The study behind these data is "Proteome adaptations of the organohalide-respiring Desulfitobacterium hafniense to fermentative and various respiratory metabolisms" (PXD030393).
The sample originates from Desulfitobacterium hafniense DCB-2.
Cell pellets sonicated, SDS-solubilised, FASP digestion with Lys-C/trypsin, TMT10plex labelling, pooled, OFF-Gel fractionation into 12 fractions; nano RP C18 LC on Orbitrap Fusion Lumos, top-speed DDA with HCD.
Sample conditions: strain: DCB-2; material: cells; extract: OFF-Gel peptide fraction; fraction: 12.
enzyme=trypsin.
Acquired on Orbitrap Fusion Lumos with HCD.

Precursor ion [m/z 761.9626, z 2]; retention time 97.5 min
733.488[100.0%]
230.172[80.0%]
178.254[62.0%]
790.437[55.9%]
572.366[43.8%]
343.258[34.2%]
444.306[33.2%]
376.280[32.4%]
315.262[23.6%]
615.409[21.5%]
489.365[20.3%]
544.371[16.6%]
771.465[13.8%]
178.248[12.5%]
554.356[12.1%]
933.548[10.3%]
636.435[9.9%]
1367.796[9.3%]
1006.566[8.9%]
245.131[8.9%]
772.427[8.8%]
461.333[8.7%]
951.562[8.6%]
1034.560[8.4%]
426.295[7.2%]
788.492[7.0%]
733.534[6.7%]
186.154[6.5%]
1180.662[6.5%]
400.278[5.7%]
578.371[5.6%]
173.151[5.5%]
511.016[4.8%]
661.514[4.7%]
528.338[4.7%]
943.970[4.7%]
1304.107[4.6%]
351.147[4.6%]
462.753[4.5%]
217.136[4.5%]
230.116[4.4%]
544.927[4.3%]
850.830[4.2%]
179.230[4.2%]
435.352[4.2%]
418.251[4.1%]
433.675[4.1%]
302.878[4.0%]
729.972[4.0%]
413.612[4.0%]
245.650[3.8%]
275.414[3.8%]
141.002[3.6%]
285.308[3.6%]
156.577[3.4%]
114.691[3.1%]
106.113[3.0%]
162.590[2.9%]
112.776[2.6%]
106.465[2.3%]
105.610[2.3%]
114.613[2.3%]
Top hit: [TMT6plex]-LTQW[Dioxidation]PFLK[TMT6plex] [high, 90%]
Mods: a TMT 6/10/11-plex tag on the N-terminus, dioxidation on W4 and a TMT 6/10/11-plex tag on K8; Matched intensity: 65%; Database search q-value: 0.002; From protein: nitrite reductase (cytochrome; ammonia-forming) (Dhaf_4234, B8FUH1); Residues: 67-74; Observed mass: 1521.911 Da; Residues the ladder does not order: none
Peak labels:
733.488[100.0%] = y4
230.172[80.0%] = intact tag
178.254[62.0%] = unassigned
790.437[55.9%] = b4
572.366[43.8%] = b3
343.258[34.2%] = b1
444.306[33.2%] = b2
376.280[32.4%] = y1
315.262[23.6%] = a1
615.409[21.5%] = unassigned
489.365[20.3%] = y2
544.371[16.6%] = a3
771.465[13.8%] = unassigned
178.248[12.5%] = unassigned
554.356[12.1%] = b3-H2O
933.548[10.3%] = unassigned
636.435[9.9%] = y3
1367.796[9.3%] = unassigned
1006.566[8.9%] = a6
245.131[8.9%] = int. PF
772.427[8.8%] = b4-H2O
461.333[8.7%] = unassigned
951.562[8.6%] = y5
1034.560[8.4%] = b6
426.295[7.2%] = b2-H2O
788.492[7.0%] = unassigned
733.534[6.7%] = unassigned
186.154[6.5%] = unassigned
1180.662[6.5%] = y7
400.278[5.7%] = unassigned
578.371[5.6%] = unassigned
173.151[5.5%] = unassigned
511.016[4.8%] = unassigned
661.514[4.7%] = unassigned
528.338[4.7%] = unassigned
943.970[4.7%] = unassigned
1304.107[4.6%] = unassigned
351.147[4.6%] = unassigned
462.753[4.5%] = unassigned
217.136[4.5%] = int. PF-CO
230.116[4.4%] = int. TQ
544.927[4.3%] = unassigned
850.830[4.2%] = unassigned
179.230[4.2%] = unassigned
435.352[4.2%] = unassigned
418.251[4.1%] = unassigned
433.675[4.1%] = unassigned
302.878[4.0%] = unassigned
729.972[4.0%] = unassigned
413.612[4.0%] = unassigned
245.650[3.8%] = unassigned
275.414[3.8%] = unassigned
141.002[3.6%] = unassigned
285.308[3.6%] = unassigned
156.577[3.4%] = unassigned
114.691[3.1%] = unassigned
106.113[3.0%] = unassigned
162.590[2.9%] = unassigned
112.776[2.6%] = unassigned
106.465[2.3%] = unassigned
105.610[2.3%] = unassigned
114.613[2.3%] = unassigned